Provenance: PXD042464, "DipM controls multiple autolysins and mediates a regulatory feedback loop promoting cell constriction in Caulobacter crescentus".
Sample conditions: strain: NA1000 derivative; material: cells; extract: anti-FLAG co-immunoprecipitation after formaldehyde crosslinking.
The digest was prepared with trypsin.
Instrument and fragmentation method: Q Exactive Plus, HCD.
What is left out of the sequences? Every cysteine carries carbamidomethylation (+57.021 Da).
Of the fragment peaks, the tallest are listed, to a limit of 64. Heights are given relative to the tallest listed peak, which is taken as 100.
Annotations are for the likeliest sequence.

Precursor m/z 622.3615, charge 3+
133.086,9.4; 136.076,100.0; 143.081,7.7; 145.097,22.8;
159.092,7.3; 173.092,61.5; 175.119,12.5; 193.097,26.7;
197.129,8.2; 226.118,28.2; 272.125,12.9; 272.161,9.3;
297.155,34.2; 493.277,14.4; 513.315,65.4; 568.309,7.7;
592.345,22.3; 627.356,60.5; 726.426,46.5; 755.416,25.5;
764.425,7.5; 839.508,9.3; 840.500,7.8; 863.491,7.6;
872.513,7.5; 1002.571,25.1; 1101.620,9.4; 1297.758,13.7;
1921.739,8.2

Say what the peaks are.
ion	m/z
immonium Y	136.076
a2	145.097
b2	173.092
y1	175.119
internal VP	197.129
internal PQ	226.118
b3	272.161
internal PQA	297.155
y9-NH3++	493.277
y5	513.315
b6	568.309
y11-NH3++	592.345
y6	627.356
y7	726.426
b8	764.425
y8	839.508
b9	863.491
y9	1002.571
y10	1101.620
y12	1297.758

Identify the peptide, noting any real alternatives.
1) TAVPQAPVVYLVNPGLAR	99%